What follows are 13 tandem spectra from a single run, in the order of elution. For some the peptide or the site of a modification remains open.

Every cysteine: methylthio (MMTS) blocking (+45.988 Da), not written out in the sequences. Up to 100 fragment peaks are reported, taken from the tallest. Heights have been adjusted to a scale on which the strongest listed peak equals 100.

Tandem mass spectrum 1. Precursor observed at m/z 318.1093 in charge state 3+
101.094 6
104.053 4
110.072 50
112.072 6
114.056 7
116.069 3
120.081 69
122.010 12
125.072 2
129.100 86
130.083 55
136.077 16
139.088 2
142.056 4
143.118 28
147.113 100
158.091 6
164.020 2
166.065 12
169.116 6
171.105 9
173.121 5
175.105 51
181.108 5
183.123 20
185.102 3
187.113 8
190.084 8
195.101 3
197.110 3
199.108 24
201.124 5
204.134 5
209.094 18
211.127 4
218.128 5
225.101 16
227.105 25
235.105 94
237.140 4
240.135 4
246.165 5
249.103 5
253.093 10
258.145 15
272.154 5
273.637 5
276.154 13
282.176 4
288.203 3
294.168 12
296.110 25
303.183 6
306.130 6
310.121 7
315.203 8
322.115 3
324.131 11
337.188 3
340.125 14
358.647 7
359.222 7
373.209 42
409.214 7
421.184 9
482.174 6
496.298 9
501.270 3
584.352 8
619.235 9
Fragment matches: y1 147.113 | imm. H 110.072 | y2 296.110 | a1 122.010 | internal HAD 324.131 | internal PHAD 421.184 | y5 619.235 | y5++ 310.121 | y6++ 358.647 | y4 482.174
Peptide candidates:
- CSPHADCK (98%)
Theoretical neutral mass: 951.3071 Da | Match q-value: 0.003 | Protein: Fibrillin-1 (FBN1, A0A8V0ZDK1) | Organism: Gallus gallus

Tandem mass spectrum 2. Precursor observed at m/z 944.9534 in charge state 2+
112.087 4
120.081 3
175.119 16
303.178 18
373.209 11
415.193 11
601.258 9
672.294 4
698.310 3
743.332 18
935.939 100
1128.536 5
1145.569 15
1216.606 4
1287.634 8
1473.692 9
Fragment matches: p-NH3++ 935.939 | b7 743.332 | y3 303.178 | y1 175.119 | y12 1145.569 | b3 415.193 | b5 601.258 | y14 1287.634 | y12-NH3 1128.536 | b6 672.294 | y13 1216.606 | imm. R-NH3 112.087 | imm. F 120.081
Peptide candidates:
- REEGEAAPGVQGGAFEGAR at M+1 (90%)
Theoretical neutral mass: 1886.8871 Da | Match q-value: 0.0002 | Protein: EH domain containing 2 (LOC107049991, A0A1D5PH79) | Organism: Gallus gallus

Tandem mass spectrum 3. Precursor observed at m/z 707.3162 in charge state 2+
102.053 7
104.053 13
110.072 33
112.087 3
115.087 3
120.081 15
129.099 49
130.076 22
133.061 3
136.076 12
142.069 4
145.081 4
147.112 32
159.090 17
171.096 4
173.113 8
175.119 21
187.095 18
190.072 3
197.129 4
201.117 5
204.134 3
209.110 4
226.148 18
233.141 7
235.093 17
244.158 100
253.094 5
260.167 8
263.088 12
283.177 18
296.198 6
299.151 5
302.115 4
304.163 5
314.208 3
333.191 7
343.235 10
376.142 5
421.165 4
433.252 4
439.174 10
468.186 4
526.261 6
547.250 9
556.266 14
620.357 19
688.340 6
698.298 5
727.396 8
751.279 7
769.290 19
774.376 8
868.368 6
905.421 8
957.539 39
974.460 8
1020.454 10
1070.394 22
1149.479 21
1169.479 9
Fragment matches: imm. H 110.072 | y1 147.112 | b8 1070.394 | b6 769.290 | imm. W 159.090 | y9++ 556.266 | b3 439.174 | y3 343.235 | y9-H2O++ 547.250 | b9 1169.479 | y8 974.460 | b6-H2O 751.279 | p-NH3++ 698.298 | b6-H2O++ 376.142 | b2 302.115 | b3-H2O 421.165 | internal DHSQ 468.186
Peptide candidates:
- WDHSQDWDVPK at M+1 (99%)
Theoretical neutral mass: 1411.6157 Da | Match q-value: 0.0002 | Protein: Fatty acid synthase (FASN, P12276) | Organism: Gallus gallus

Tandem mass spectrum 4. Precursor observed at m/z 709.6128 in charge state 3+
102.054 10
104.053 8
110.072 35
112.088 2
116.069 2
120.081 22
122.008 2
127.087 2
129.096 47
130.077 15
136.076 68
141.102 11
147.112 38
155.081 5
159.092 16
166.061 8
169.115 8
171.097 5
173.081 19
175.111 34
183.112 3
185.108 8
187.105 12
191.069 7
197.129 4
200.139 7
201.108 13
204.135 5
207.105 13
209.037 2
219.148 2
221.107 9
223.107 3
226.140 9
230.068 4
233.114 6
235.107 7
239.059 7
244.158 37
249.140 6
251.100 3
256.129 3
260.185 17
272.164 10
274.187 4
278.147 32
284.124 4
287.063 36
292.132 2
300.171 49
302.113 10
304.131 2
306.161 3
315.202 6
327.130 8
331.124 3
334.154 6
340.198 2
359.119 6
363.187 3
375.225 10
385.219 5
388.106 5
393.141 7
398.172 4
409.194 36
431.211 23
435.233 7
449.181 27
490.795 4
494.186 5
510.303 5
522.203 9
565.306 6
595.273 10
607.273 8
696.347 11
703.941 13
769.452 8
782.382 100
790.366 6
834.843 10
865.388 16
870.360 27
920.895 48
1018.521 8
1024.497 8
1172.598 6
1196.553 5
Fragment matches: -
Peptide candidates: unknown

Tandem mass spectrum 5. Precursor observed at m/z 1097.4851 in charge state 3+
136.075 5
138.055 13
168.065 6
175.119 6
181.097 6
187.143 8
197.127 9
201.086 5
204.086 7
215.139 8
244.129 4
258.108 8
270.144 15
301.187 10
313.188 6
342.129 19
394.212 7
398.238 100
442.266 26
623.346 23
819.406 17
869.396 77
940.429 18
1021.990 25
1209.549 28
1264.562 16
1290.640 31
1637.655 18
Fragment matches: y4 398.238 | y8 869.396 | y12 1209.549 | y6 623.346 | internal PDE 342.129 | y9 940.429 | b15 1637.655 | b12 1264.562 | internal PTA 270.144 | y3 301.187 | b2-H2O 197.127 | a2 187.143 | internal AEG 258.108 | b2 215.139 | internal AE 201.086 | internal TAA 244.129
Peptide candidates:
- LTAEGSEFSADREEDTPDEPTAAPCPQPPGK at M+2 (60%)

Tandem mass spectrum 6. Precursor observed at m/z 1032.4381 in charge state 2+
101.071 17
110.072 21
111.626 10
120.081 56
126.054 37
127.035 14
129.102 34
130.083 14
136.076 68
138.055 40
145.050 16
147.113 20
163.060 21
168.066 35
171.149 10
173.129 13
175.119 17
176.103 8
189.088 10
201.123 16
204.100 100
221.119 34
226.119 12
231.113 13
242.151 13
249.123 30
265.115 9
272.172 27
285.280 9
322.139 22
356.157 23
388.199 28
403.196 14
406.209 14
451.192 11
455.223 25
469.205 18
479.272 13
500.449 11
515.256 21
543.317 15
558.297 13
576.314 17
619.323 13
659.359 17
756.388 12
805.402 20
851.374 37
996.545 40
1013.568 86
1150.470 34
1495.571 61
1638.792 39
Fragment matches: imm. Y 136.076 | y14 1495.571 | imm. F 120.081 | y11 1150.470 | y1-H2O 129.102 | b2 249.123 | internal TYG 322.139 | imm. H 110.072 | y1 147.113 | b4 469.205 | y6 619.323 | b2-H2O 231.113 | y7 756.388 | b4-H2O 451.192
Peptide candidates:
- FTYGVTEDGCTSHTGAWGK at M+1 (90%)
Theoretical neutral mass: 2061.8561 Da | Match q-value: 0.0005 | Protein: Collagen alpha-1(I) chain (COL1A1, P02457) | Organism: Gallus gallus

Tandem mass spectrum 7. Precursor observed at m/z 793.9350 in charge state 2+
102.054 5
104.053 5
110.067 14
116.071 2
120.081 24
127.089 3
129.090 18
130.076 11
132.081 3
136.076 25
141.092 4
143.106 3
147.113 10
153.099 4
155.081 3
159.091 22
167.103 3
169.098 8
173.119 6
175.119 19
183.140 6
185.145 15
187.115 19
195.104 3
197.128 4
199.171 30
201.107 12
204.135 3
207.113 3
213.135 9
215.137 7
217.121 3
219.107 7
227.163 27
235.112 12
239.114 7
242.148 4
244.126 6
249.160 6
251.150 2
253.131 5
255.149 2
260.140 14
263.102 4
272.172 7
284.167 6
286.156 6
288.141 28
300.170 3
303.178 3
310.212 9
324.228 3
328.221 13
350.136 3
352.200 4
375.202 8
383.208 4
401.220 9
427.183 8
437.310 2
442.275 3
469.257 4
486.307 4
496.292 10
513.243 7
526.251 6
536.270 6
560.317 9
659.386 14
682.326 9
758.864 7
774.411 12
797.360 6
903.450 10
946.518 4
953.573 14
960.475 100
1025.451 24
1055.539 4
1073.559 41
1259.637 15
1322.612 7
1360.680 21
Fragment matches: y9 960.475 | y10 1073.559 | imm. W 159.091 | y12 1360.680 | y1 175.119 | y11 1259.637 | y6 659.386 | b3 328.221 | y7 774.411 | b4-H2O 496.292 | y8 903.450 | b3-H2O 310.212 | y5 560.317 | internal ITW 401.220 | imm. E 102.054 | internal ITW-H2O 383.208 | y10-H2O 1055.539 | y2 303.178
Peptide candidates:
- LITWIGEDVSGLQR (90%)
Theoretical neutral mass: 1585.8464 Da | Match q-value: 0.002 | Protein: Coactosin-like protein (COTL1, A0A8V0XP83) | Organism: Gallus gallus

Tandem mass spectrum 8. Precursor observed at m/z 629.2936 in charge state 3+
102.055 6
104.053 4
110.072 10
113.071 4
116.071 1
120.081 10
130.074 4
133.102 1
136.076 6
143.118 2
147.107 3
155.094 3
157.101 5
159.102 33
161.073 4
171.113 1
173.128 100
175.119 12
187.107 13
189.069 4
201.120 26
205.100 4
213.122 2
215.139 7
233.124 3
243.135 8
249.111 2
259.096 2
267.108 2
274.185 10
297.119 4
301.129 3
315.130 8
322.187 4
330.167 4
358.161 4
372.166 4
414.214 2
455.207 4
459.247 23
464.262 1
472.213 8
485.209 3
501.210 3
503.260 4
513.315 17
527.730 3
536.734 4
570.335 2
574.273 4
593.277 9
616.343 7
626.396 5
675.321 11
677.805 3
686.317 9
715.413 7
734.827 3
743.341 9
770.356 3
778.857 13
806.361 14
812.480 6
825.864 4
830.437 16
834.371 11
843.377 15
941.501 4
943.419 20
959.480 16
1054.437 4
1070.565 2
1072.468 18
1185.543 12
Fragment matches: a2 173.128 | y3 459.247 | y7 943.419 | y8 1072.468 | y13++ 843.377 | y6 806.361 | y12++ 778.857 | y1 175.119 | y9 1185.543 | y13-H2O++ 834.371 | y5 675.321 | imm. F 120.081 | imm. H 110.072 | y11++ 743.341 | y9++ 593.277 | y10++ 686.317 | internal LE 243.135 | y7++ 472.213 | internal EAN 315.130 | internal LE-CO 215.139 | imm. E 102.055 | internal EAN-H2O 297.119 | y2 322.187 | internal ANW 372.166 | y8++ 536.734 | b3 330.167 | y4 574.273 | imm. M 104.053 | y11-NH3++ 734.827 | y8-H2O++ 527.730 | internal NW 301.129 | y10-NH3++ 677.805 | internal EANW 501.210 | internal NWL 414.214 | internal EH 267.108
Peptide candidates:
- SLEANWLEHMTDHFR (99%)
Theoretical neutral mass: 1884.8577 Da | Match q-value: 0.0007 | Protein: Raftlin (RFTN1, Q7SZI5) | Organism: Gallus gallus

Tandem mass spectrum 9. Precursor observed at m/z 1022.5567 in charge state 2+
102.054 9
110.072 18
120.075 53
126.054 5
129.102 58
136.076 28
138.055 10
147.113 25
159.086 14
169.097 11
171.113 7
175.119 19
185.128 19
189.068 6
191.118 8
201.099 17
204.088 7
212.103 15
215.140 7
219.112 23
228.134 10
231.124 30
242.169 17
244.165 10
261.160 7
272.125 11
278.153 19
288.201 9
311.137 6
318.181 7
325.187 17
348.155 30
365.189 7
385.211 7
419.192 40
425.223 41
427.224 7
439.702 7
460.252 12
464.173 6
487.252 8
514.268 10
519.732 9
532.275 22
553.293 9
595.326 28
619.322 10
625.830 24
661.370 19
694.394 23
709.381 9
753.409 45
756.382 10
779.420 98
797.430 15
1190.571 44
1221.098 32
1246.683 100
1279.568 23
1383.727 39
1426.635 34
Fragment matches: y12 1246.683 | b7-H2O 779.420 | y1-H2O 129.102 | b15++ 753.409 | y3 425.223 | b4 419.192 | b3 348.155 | y5 595.326 | y1 147.113 | b12++ 625.830 | b2 219.112 | y6 694.394 | b5 532.275 | internal AL 185.128 | y2 278.153 | imm. H 110.072 | b7 797.430 | internal AEA 272.125 | b5-H2O 514.268 | internal PDGLAV 553.293 | imm. E 102.054 | a2 191.118 | internal AEAL 385.211 | internal GIF 318.181 | internal GL 171.113 | internal IF 261.160
Peptide candidates:
- FAEALKHPDGLAVVGIFMK at M+1 (99%)
Theoretical neutral mass: 2042.1023 Da | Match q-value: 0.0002 | Protein: Carbonic anhydrase 2 (CA2, P07630) | Organism: Gallus gallus

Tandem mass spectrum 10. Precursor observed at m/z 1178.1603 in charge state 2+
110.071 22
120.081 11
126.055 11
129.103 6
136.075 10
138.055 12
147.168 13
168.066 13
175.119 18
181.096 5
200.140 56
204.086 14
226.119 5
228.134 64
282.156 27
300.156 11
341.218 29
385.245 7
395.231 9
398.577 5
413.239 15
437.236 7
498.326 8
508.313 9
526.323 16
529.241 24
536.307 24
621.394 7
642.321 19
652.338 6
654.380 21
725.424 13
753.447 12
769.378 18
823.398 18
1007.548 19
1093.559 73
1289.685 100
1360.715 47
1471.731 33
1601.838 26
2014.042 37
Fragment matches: y11 1289.685 | y9 1093.559 | b2 228.134 | a2 200.140 | y12 1360.715 | y13-NH3 1471.731 | b3 341.218 | y14 1601.838 | imm. H 110.071 | internal PTTLLQ 654.380 | y18++ 1007.548 | y6 769.378 | internal PTTLL 526.323 | internal LPTT 413.239 | b7 753.447 | internal PTT 300.156 | y1-H2O 129.103
Peptide candidates:
- NILPTTLLQAPVPNLHEDIQK at M+1 (90%)
Theoretical neutral mass: 2353.3005 Da | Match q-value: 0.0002 | Protein: SEC24 homolog A, COPII coat complex component (SEC24A, E1BSA7) | Organism: Gallus gallus

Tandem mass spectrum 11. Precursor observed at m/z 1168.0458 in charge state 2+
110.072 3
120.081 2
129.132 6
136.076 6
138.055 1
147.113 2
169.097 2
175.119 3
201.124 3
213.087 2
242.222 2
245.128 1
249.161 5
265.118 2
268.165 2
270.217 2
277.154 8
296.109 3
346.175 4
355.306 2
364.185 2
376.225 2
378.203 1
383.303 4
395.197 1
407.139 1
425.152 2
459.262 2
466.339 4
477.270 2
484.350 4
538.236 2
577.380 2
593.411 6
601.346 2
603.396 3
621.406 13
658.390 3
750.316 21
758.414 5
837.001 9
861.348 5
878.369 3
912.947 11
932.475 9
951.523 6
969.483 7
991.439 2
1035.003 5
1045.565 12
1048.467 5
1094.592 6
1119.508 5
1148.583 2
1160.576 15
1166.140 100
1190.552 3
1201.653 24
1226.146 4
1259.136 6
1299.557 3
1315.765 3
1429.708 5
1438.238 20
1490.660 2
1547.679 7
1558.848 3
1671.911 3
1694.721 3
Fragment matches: y6 750.316 | b2 277.154 | y15 1547.679 | imm. Y 136.076 | y7-NH3 861.348 | y10 1119.508 | a2 249.161 | internal YVT-H2O 346.175 | y11 1190.552 | y7 878.369 | y2 296.109 | y3 425.152 | y4 538.236 | internal YVT 364.185 | y14 1490.660 | imm. F 120.081 | b4-H2O 459.262 | b4 477.270 | b3 376.225 | y1 147.113 | y3-H2O 407.139
Peptide candidates:
- LYVTYFGGNEAAGLQPDLECK at M+1 (99%)
Theoretical neutral mass: 2333.0708 Da | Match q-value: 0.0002

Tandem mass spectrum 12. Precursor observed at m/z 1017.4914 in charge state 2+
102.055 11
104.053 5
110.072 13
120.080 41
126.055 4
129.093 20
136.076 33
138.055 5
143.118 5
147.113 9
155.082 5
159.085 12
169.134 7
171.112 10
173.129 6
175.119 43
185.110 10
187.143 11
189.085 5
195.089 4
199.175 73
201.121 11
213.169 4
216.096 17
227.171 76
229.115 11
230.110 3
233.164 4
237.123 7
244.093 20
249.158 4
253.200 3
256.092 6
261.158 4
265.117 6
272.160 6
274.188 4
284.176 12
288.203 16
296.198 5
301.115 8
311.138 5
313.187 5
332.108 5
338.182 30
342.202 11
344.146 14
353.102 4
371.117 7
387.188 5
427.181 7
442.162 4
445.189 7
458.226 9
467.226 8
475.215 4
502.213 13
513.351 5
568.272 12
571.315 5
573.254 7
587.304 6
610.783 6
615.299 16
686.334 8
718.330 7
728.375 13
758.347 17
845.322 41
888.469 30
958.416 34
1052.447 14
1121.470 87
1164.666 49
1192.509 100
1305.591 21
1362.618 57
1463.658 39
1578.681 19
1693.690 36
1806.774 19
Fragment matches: y9 1192.509 | y8 1121.470 | y11 1362.618 | y1 175.119 | y6 845.322 | y12 1463.658 | y14 1693.690 | y7 958.416 | imm. Y 136.076 | y10 1305.591 | y15 1806.774 | y13 1578.681 | internal LDD 344.146 | b7 728.375 | y4 568.272 | imm. E 102.055 | internal LLD 342.202 | internal GL 171.112 | y3 467.226 | internal LDDT 445.189 | internal TY-CO 237.123 | internal TGL 272.160 | internal TY 265.117 | internal DDT 332.108 | internal DTGL 387.188 | internal GL-CO 143.118 | internal QT 230.110
Peptide candidates:
- ILLDDTGLAYICQTYER at M+1 (99%)
Theoretical neutral mass: 2031.9645 Da | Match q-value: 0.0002

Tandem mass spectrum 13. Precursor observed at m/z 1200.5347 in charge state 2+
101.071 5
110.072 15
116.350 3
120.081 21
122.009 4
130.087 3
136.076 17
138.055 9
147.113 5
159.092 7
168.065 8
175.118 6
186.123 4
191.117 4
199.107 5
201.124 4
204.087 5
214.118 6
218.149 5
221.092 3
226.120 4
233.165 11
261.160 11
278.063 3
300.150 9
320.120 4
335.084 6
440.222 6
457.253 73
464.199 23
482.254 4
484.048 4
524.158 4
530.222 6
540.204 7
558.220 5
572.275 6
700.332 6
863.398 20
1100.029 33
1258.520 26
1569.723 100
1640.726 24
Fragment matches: y13 1569.723 | y4 457.253 | y10 1258.520 | y14 1640.726 | imm. F 120.081 | y7 863.398 | imm. Y 136.076 | a2 233.165 | b2 261.160 | y1 175.118 | internal GCQ 335.084 | y6 700.332 | y5 572.275 | y4-NH3 440.222 | imm. Q 101.071 | internal PT 199.107 | internal PQ 226.120 | internal CQ 278.063 | internal YG 221.092
Peptide candidates:
- FLYGCQAPTICFVYQDPQGR at M+2 (90%)
Theoretical neutral mass: 2397.0414 Da | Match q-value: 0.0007 | Protein: DNA damage-binding protein 1 (DDB1, Q805F9) | Organism: Gallus gallus

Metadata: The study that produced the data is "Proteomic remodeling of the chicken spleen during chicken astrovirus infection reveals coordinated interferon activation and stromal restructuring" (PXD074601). Species sampled: Gallus gallus. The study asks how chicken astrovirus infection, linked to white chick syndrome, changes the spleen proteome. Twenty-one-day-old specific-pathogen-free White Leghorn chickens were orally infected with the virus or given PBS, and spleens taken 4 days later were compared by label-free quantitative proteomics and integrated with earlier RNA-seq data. Recorded for this sample: strain: specific-pathogen-free White Leghorn; material: spleen; time: 4 days post-infection. Proteolysis was carried out with trypsin. Analysis was carried out on Q Exactive.